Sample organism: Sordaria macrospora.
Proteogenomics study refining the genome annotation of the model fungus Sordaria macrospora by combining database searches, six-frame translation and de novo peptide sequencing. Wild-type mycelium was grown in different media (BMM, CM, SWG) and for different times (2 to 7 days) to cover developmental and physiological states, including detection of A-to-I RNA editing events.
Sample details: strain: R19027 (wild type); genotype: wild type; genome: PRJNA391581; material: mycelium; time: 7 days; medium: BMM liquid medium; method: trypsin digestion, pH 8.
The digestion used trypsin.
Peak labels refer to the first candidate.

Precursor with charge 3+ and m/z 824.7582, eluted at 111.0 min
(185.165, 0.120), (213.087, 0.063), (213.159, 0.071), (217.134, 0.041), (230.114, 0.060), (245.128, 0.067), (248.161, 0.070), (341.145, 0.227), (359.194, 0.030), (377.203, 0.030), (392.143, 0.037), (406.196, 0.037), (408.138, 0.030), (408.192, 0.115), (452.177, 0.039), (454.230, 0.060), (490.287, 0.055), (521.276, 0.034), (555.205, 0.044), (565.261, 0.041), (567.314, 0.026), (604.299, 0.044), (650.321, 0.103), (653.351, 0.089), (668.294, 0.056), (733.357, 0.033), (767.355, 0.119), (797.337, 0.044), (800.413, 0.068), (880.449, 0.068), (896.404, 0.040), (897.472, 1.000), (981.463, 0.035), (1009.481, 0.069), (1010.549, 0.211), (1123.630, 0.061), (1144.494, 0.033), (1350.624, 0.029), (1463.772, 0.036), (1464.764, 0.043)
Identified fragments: [(248.161, "y2+"), (377.203, "y3+"), (490.287, "y4+"), (653.351, "y5+"), (800.413, "y6+"), (897.472, "y7+"), (1010.549, "y8+"), (1123.630, "y9+"), (1463.772, "y12+"), (213.159, "b2+"), (604.299, "b5+"), (767.355, "b6+"), (880.449, "b7+"), (1009.481, "b8+"), (359.194, "y3-H2O+"), (185.165, "a2+"), (213.087, "internal PD"), (217.134, "internal PF-CO"), (245.128, "internal PF"), (341.145, "internal PDQ"), (392.143, "internal FDE"), (406.196, "internal EYI"), (408.138, "internal DEY"), (408.192, "internal PFY"), (454.230, "internal PDQL"), (521.276, "internal LPFY"), (555.205, "internal FDEY"), (567.314, "internal PDQLL"), (650.321, "internal PFYLE"), (1464.764, "y12+ M+1")]
Interpretation: VIFDEYIEPDQLLPFYLETK
Conf.: very strong, 99%
Formula: C119H174N22O35; Calculated mass: 2471.2512 Da; Error: +0.6 ppm; Intensity explained: 88%; Backbone bonds with an ion: 13 of 19; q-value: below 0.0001; Residues whose order the peaks leave open: V1-I2, F3-E5, P9-Q11, T19-K20